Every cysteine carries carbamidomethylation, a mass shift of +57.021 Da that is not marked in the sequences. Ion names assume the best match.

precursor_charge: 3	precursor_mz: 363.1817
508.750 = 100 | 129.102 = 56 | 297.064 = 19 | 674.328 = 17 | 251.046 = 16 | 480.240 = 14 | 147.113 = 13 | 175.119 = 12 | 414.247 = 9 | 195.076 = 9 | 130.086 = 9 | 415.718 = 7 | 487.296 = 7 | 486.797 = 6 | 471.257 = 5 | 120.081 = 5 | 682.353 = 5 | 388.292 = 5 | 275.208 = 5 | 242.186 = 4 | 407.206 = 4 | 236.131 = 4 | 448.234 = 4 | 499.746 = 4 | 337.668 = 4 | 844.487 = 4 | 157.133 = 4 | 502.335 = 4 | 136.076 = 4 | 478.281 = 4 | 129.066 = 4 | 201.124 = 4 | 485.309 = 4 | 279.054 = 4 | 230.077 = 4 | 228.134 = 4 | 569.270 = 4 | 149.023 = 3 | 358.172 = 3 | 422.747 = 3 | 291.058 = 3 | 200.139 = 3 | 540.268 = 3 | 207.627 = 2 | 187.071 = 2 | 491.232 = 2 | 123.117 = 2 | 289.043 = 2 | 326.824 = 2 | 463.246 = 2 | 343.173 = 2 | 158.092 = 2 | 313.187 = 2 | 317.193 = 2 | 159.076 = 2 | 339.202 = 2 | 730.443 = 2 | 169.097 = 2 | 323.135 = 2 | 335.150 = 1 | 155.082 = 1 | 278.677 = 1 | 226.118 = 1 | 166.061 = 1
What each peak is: {"b2": 129.066, "y1-17": 158.092, "y1": 175.119, "y2": 335.150, "y5^2": 337.668, "int(GER)": 343.173, "y6-17^2": 407.206, "y6^2": 415.718, "y3": 448.234, "y7^2": 480.240, "y8-18^2": 499.746, "y8^2": 508.750, "y5": 674.328}
Leading candidate: AGERPELCR
Probability: 0.99
Elemental formula: C43H74N16O15S | Theoretical neutral mass: 1086.5240 Da | Error: -0.7 ppm | Explained intensity: 40% | Cleavages seen: 7 of 8 | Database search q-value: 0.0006 | Protein: 1-phosphatidylinositol 4,5-bisphosphate phosphodiesterase gamma-1 (PLCG1, P19174) | Protein positions: 240-248 | Precursor neutral mass: 1086.523 Da

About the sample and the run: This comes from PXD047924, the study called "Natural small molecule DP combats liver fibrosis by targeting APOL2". The sample is from Homo sapiens. Conditions of this sample: strain: LX-2; material: hepatic stellate cells (live-cell labeling); comparison: 10 µM DP-PT probe versus no-probe control. Protein cleavage by trypsin. MS2 spectra: HCD, acquired on Q Exactive.